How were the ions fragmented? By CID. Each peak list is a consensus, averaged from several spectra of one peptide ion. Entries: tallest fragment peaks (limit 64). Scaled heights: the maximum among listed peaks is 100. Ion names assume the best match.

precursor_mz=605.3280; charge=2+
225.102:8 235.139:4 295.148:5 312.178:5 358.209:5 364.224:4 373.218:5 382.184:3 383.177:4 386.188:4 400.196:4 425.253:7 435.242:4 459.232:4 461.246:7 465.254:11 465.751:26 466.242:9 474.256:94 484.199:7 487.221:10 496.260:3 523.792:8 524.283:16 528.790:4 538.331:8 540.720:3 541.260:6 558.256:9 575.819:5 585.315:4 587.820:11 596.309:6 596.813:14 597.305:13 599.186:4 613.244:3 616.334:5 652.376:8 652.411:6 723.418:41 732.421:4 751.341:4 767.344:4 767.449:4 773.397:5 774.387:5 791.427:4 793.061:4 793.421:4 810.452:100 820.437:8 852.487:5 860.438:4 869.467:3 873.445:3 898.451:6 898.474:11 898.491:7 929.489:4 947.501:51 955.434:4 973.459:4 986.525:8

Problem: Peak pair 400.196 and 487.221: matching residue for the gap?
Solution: Delta = 87.025; match: serine (S) (residue mass 87.032).

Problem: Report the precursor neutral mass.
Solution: 1208.641 Da, calculated as (m/z − 1.00728) × 2.

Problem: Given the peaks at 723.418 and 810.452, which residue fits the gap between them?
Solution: That is a gap of 87.034, so it matches serine (S) (residue mass 87.032).

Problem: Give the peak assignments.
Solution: y2 = 312.178; y3 = 425.253; y4 = 538.331; y5 = 652.376; y6 = 723.418; y7 = 810.452; y8 = 947.501; y8^2 = 474.256; y9^2 = 523.792; b3 = 400.196; b4 = 487.221; b5 = 558.256; b8 = 898.474; y2-NH3 = 295.148; y7-NH3 = 793.421; y8-H2O = 929.489; y8-H2O^2 = 465.254; y8-NH3^2 = 465.751; b3-H2O = 382.184; a2 = 235.139; a4 = 459.232; precursor-H2O^2 = 596.309; precursor-NH3^2 = 596.813; int. ILH = 364.224; precursor-NH3^2 iso1 = 597.305

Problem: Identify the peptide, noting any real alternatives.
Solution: YVHSANILHR
Posterior probability: 0.99
Also possible: -